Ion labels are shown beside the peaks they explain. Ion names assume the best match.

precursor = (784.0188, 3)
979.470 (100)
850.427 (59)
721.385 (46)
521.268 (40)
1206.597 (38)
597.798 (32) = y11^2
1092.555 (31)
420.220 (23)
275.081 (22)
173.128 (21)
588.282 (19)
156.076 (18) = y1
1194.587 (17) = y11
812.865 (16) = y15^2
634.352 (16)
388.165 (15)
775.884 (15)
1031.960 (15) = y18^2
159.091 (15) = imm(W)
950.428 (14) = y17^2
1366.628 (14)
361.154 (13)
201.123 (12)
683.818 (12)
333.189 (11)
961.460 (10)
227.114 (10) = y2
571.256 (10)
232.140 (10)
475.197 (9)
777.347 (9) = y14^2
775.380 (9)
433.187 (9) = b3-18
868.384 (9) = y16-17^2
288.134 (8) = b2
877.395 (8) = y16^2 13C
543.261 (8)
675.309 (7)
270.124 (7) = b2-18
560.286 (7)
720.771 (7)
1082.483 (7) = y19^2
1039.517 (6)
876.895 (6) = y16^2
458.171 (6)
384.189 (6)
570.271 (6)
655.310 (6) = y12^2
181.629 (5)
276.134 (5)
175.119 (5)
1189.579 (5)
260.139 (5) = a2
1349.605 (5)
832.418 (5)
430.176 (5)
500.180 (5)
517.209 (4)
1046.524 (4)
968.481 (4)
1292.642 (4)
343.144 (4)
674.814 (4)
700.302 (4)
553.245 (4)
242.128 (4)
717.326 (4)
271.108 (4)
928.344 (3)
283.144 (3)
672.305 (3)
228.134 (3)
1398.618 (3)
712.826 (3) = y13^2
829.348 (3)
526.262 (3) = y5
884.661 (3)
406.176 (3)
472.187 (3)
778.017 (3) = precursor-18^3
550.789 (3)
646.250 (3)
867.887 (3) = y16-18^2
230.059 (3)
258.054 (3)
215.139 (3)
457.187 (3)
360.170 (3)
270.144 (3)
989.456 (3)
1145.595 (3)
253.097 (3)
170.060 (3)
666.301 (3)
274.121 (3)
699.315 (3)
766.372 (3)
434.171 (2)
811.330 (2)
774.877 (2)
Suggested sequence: WTYFQAEDDPGREQTGLEAH (99%)
Modifications: none
Molecular formula: C103H144N28O36
Calculated monoisotopic mass: 2349.0298 Da
Precursor error: +2.0 ppm
Matched intensity: 22%
Backbone bonds with an ion: 12 of 19
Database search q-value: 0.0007
Source protein: Terpene cyclase/mutase family member (Lss, G3H8Y0)
Position in protein: 37-56
Peptide ends: one end was not made by the enzyme
Order not fixed by the main ion series: P10-T15, G16-E18

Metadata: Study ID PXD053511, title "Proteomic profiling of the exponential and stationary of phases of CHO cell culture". The sample derives from Cricetulus griseus. The sample: strain: CHO-K1GS (non-antibody producing); material: cell pellet; medium: CD FortiCHO with 4 mM L-glutamine; treatment: cycloheximide before harvest; dose: 100 µg/ml for 5 min; time: 96 h (exponential phase). Protease for the digest: trypsin. Which instrument and fragmentation? Orbitrap Eclipse and HCD.